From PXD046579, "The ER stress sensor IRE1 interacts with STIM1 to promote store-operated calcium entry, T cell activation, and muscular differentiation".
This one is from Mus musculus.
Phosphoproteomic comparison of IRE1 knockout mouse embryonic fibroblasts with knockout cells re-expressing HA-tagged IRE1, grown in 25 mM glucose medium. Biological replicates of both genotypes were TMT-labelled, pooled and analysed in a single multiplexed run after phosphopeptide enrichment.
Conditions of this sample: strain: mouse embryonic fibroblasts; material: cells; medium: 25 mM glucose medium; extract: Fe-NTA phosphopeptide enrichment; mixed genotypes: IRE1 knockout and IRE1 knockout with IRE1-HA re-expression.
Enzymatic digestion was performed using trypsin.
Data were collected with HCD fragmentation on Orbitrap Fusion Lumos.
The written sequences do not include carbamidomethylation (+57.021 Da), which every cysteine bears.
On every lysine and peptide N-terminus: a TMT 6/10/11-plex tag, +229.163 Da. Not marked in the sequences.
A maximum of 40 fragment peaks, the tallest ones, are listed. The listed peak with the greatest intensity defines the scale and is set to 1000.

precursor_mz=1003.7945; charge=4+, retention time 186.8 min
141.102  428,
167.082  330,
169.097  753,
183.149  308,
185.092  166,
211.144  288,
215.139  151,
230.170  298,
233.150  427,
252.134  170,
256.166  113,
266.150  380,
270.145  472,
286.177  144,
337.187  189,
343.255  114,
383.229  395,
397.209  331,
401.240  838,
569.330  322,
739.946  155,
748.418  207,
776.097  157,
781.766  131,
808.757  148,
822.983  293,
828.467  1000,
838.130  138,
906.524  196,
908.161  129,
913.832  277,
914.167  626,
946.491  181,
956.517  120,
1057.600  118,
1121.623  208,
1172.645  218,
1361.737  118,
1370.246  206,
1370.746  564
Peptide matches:
1) LEQLDHRKPS[Phospho]PTQAAETPALDLPLPSVPAPATL | 75%
2) LEQLDHRKPSPTQAAET[Phospho]PALDLPLPSVPAPATL | 10%
Too few site-determining ions to place the modification firmly.
Assigned peaks (first sequence): y2 at 233.150, y4 at 401.240, y6 at 569.330, b1 at 343.255, b5 at 828.467, b7 at 1121.623, b8^2+ at 739.946, b21^3+ at 946.491, y2-H2O at 215.139, y3-H2O at 286.177, y4-H2O at 383.229, b10-H3PO4^2+ at 822.983, b21-H3PO4^2+ at 1370.246, TPA-H2O internal at 252.134, PAP internal at 266.150, TPA internal at 270.145, PAPA internal at 337.187, PALD internal at 397.209, cleaved tag at 230.170, b21-H3PO4^2+ 13C at 1370.746